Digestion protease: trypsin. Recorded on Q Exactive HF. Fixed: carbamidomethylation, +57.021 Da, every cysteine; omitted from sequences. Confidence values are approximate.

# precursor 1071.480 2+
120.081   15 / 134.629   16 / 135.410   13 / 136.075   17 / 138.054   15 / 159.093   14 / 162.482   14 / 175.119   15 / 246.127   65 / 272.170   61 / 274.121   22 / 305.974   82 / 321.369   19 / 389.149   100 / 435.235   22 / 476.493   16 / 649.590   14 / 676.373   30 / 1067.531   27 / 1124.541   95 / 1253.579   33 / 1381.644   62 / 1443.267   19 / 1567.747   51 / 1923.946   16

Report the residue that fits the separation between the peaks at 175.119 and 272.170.
The residue mass of proline (P) is 97.053, which matches the gap of 97.051.

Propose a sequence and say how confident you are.
1. CLDWWQEGPMYQIYPR [very strong, 99%]

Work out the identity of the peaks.
y1: 175.119
y2: 272.170
y3: 435.235
y5: 676.373
y8: 1067.531
y9: 1124.541
y10: 1253.579
y11: 1381.644
y12: 1567.747
b2: 274.121
b3: 389.149
a2: 246.127
Imm-Y: 136.075
Imm-W: 159.093

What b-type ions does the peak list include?
b2 and b3.